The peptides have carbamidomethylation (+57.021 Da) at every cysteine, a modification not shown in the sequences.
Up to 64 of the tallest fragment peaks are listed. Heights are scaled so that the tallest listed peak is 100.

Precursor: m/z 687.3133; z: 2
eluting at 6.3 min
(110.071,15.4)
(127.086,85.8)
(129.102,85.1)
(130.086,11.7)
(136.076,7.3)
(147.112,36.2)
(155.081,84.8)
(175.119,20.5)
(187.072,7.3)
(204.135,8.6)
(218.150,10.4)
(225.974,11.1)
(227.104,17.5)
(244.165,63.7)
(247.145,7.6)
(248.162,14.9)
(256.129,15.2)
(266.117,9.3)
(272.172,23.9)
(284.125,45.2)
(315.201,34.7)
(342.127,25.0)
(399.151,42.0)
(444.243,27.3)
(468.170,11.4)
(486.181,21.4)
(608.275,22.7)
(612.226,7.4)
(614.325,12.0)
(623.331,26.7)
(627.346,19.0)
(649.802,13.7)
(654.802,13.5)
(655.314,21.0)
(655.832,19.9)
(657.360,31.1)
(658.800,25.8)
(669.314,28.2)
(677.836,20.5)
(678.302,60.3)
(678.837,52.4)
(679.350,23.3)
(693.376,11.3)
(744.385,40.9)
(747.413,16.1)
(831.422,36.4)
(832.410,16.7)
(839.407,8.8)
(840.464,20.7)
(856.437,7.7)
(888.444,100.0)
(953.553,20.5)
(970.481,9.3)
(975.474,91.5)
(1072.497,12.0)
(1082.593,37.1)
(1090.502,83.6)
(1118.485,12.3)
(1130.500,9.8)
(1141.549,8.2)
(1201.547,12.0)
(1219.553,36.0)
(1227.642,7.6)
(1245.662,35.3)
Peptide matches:
1) GPEDSGSSGGVEAPK, probability 99%
Modified residues: none
Chemical formula: C55H88N16O25
Theoretical neutral mass: 1372.6107 Da
Mass error: +1.0 ppm
Matched intensity: 66%
Bonds covered: 12 of 14
Observed mass: 1372.612 Da
Assigned peaks:
127.086: a2
129.102: y1-H2O
130.086: y1-NH3
147.112: y1
155.081: b2
227.104: int PE
244.165: y2
256.129: a3
266.117: b3-H2O
284.125: b3
315.201: y3
342.127: int PED
399.151: b4
444.243: y4
468.170: b5-H2O
486.181: b5
612.226: b7-H2O
649.802: y14-H2O^2
657.360: y7
658.800: y14^2
678.302: precursor-H2O^2
744.385: y8
831.422: y9
888.444: y10
975.474: y11
1072.497: y12-H2O
1090.502: y12
1201.547: y13-H2O
1219.553: y13
Looks chimeric with: KYELGRPPANTK, charge 2, m/z 687.38; its peaks: y2 248.162, y6 627.346, b6 747.413, y8 840.464, y9 953.553, y10 1082.593, b11 1227.642, y11 1245.662

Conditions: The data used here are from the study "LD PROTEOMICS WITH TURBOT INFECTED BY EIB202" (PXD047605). Sample: Scophthalmus maximus. Experimental condition: material: liver lipid droplets; time: 48 hours post-injection; treatment: PBS injection (control). Proteolysis: trypsin. Instrument: Q Exactive HF (fragmentation by HCD).